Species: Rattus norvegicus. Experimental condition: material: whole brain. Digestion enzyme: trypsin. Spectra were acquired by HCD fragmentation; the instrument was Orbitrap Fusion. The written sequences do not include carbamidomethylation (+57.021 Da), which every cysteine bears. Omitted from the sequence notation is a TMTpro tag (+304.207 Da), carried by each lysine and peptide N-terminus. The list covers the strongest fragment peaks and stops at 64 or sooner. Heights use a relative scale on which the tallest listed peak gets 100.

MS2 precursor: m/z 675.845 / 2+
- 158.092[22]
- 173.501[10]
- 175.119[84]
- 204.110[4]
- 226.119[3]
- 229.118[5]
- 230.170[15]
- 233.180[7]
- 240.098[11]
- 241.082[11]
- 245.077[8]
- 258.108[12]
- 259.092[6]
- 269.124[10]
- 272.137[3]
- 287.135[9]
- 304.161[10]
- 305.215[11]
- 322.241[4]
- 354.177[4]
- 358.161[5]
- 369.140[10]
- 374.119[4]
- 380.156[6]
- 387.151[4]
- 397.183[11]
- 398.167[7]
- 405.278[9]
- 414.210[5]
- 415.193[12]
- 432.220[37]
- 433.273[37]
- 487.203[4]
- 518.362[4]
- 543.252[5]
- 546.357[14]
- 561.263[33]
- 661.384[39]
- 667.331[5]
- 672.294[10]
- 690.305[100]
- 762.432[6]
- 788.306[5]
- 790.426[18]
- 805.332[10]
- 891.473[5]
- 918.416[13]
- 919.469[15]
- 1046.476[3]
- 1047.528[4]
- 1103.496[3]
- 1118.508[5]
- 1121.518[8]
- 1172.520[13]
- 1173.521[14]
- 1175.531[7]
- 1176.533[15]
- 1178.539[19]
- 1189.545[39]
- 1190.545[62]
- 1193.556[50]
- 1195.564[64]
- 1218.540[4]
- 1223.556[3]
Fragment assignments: 175.119 y1 +R, 304.161 y2 +E, 432.220 y3 +Q, 561.263 y4 +E, 690.305 y5 +E, 805.332 y6 +D, 918.416 y7 +L, 433.273 b1 +Q, 546.357 b2 +L, 661.384 b3 +D, 790.426 b4 +E, 919.469 b5 +E, 1047.528 b6 +Q, 158.092 y1-NH3, 287.135 y2-NH3, 414.210 y3-H2O, 415.193 y3-NH3, 543.252 y4-H2O, 672.294 y5-H2O, 788.306 y6-NH3, 405.278 a1, 518.362 a2, 762.432 a4, 891.473 a5, 667.331 prec-NH3++, 229.118 LD internal, 240.098 EQ-H2O internal, 241.082 EE-H2O internal, 245.077 DE internal, 258.108 EQ internal, 259.092 EE internal, 358.161 LDE internal, 369.140 EEQ-H2O internal, 374.119 DEE internal, 387.151 EEQ internal, 487.203 LDEE internal, 305.215 tag ion
What it could be: {"QLDEEQER": "99%"}
Chemical formula: C49[13C]7H92N14[15N]2O22 | Cleavages seen: 7 of 7 | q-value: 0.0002 | From protein: Calcium dependent secretion activator 2 (Cadps2, A0A8I6GDI0) | Location: 77-84 | Species: Rattus norvegicus | Observed mass: 1349.675 Da | Stretches of unproven order: none